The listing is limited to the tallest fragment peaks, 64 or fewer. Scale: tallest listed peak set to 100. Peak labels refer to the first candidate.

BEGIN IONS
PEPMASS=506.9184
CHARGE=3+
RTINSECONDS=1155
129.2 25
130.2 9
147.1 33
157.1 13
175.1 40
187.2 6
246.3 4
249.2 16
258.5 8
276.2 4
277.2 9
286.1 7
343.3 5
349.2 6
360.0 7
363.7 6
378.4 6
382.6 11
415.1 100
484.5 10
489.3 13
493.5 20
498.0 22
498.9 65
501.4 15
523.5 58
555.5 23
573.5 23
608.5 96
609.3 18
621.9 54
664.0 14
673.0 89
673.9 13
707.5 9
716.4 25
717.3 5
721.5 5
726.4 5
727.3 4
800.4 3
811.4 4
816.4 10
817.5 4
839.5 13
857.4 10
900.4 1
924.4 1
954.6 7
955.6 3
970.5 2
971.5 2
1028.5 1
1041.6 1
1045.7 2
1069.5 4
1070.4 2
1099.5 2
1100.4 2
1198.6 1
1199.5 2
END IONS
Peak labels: 147.1 -> y1 +K; 246.3 -> y2 +V; 523.5 -> y9^2+; 608.5 -> y11^2+ +GI; 673.0 -> y12^2+ +E; 716.4 -> y13^2+ +S; 175.1 -> b2 +SS; 129.2 -> y1-18; 664.0 -> y12-18^2+; 707.5 -> y13-18^2+; 157.1 -> b2-18; 276.2 -> a3
Peptide matches:
1. SSEGIPRSEESNVK (near certain)
Backbone bonds with an ion: 6 of 13 | Protein: Breast carcinoma-amplified sequence 1 homolog (Bcas1, Q80YN3) | Protein's organism: Mus musculus | Measured neutral mass: 1517.733 Da | Stretches of unproven order: G4-I5, P6-N12

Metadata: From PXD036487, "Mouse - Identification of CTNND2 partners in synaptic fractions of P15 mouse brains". The sample was sourced from Mus musculus. Sample conditions: strain: Swiss; material: brain synaptic membrane fraction; time: postnatal day 15. The proteins had been digested by trypsin. Note that the data were acquired on Orbitrap Fusion with HCD fragmentation. The fragment scans are low resolution (about ±0.5 m/z).